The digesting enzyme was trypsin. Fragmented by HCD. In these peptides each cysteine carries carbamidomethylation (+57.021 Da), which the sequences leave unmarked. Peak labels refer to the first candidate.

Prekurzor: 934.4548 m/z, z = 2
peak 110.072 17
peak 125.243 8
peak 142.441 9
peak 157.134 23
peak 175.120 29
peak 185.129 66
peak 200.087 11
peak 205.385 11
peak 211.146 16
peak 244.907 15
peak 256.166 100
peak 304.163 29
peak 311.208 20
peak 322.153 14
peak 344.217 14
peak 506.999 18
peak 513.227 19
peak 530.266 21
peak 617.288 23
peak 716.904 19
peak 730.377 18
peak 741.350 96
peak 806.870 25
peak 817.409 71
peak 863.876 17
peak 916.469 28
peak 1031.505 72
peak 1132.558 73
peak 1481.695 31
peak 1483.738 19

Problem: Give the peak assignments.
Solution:
mz,ion
110.072,imm. H
157.134,a2
175.120,y1
185.129,b2
256.166,b3
304.163,y2
513.227,y4-NH3
617.288,y5
730.377,y6
741.350,y13++
806.870,y14++
817.409,y7
916.469,y8
1031.505,y9
1132.558,y10
1481.695,y13

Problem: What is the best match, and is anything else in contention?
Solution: LAAMPDHTDVSLSPEER
Confidence in the match: 0.99